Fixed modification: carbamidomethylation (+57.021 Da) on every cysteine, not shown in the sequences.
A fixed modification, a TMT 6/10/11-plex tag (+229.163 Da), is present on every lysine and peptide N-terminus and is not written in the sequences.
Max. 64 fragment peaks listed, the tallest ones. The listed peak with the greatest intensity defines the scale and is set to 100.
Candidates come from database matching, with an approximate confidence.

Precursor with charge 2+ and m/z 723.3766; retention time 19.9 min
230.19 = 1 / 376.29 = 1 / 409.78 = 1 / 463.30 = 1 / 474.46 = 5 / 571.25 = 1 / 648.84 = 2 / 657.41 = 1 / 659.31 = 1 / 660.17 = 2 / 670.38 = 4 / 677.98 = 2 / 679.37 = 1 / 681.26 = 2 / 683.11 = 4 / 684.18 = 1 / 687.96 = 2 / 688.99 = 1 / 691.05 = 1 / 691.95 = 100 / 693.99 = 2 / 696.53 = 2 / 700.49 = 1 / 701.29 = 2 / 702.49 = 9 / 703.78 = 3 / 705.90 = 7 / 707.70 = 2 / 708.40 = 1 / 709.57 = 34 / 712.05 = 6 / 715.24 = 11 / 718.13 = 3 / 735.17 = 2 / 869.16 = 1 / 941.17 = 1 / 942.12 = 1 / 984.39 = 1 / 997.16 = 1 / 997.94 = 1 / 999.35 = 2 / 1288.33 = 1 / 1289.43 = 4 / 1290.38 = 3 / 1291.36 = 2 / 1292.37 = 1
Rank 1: SSTGCFSNK, 90%
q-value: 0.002
Residues the ladder does not order: S1-K9
Peak labels:
230.19 = 1 ? / 376.29 = 1 ? / 409.78 = 1 ? / 463.30 = 1 ? / 474.46 = 5 ? / 571.25 = 1 ? / 648.84 = 2 ? / 657.41 = 1 ? / 659.31 = 1 ? / 660.17 = 2 ? / 670.38 = 4 ? / 677.98 = 2 ? / 679.37 = 1 ? / 681.26 = 2 ? / 683.11 = 4 ? / 684.18 = 1 ? / 687.96 = 2 ? / 688.99 = 1 ? / 691.05 = 1 ? / 691.95 = 100 ? / 693.99 = 2 ? / 696.53 = 2 ? / 700.49 = 1 ? / 701.29 = 2 ? / 702.49 = 9 ? / 703.78 = 3 ? / 705.90 = 7 ? / 707.70 = 2 ? / 708.40 = 1 ? / 709.57 = 34 ? / 712.05 = 6 ? / 715.24 = 11 prec-NH3^2+ / 718.13 = 3 ? / 735.17 = 2 ? / 869.16 = 1 ? / 941.17 = 1 ? / 942.12 = 1 ? / 984.39 = 1 ? / 997.16 = 1 ? / 997.94 = 1 ? / 999.35 = 2 ? / 1288.33 = 1 ? / 1289.43 = 4 ? / 1290.38 = 3 ? / 1291.36 = 2 ? / 1292.37 = 1 ?

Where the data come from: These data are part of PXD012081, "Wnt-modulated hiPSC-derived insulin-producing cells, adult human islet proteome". Sample species: Homo sapiens. The sample: run type: fraction series; material: hiPSC-derived pancreatic endocrine cells and adult pancreatic islets (mixed in TMT pool); extract: basic pH reversed-phase peptide fraction. Protease: trypsin. Which instrument and fragmentation? Orbitrap Fusion and CID. Fragment tolerance: 0.5 m/z.